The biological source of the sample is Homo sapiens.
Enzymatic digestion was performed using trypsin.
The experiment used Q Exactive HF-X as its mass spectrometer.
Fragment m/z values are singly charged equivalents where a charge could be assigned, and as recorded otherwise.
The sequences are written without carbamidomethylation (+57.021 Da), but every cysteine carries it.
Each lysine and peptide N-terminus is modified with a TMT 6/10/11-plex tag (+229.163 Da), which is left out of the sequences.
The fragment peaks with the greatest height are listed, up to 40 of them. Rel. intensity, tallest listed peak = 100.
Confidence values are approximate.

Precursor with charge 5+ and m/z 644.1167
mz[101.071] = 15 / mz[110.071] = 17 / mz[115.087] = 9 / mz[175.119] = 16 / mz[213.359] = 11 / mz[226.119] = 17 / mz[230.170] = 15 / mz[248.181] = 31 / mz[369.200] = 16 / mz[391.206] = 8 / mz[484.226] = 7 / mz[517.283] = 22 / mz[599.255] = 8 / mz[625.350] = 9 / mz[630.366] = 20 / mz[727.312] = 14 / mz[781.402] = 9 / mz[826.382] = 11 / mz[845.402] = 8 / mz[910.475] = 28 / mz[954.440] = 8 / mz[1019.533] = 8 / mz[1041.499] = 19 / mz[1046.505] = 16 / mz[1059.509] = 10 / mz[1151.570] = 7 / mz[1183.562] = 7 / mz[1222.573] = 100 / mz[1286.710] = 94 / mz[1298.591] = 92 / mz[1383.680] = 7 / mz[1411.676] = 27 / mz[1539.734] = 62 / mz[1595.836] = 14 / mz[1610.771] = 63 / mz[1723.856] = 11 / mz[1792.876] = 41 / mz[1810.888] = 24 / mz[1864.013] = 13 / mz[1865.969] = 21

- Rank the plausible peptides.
  RHCAYEHDIQALSPQVQQVQDDGHR
Posterior probability: 99%

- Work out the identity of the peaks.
  101.071 immonium Q, 110.071 immonium H, 175.119 y1, 226.119 PQ internal, 230.170 cleaved tag, 369.200 y3, 484.226 y4, 599.255 y5, 727.312 y6, 826.382 y7, 845.402 y22^3, 954.440 y8, 1046.505 b6, 1183.562 b7, 1298.591 b8, 1383.680 a9, 1411.676 b9, 1539.734 b10, 1610.771 b11, 1723.856 b12, 1792.876 b13-18, 1810.888 b13